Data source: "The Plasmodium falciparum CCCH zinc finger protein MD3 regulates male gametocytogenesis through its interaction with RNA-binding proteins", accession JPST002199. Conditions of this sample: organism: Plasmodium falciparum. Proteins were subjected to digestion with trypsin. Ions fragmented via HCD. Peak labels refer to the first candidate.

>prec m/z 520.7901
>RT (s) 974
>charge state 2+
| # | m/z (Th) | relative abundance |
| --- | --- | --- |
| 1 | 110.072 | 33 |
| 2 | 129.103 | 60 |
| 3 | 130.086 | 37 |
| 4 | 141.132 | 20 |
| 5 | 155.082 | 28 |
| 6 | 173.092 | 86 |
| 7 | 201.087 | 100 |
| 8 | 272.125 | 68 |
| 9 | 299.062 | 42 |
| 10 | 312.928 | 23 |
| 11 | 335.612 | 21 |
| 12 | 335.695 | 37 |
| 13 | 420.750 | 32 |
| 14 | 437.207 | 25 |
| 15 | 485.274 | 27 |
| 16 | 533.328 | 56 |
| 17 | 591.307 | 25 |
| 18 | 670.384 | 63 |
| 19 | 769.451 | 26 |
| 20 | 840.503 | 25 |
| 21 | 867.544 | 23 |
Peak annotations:
* 533.328 = y5
* 670.384 = y6
* 335.695 = y6^2
* 769.451 = y7
* 840.503 = y8
* 420.750 = y8^2
* 485.274 = y9^2
* 201.087 = b2
* 272.125 = b3
* 129.103 = y1-H2O
* 130.086 = y1-NH3
* 173.092 = a2
* 110.072 = immonium H
Potential peptides:
- AEAVHTLTAK 99%
Molecular formula: C45H77N13O15 | Calculated mass: 1039.5662 Da | Precursor mass error: -0.5 ppm | Intensity explained: 76% | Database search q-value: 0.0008 | Cleavage: one end was not made by the enzyme | Order not shown by the fragments: T6-K10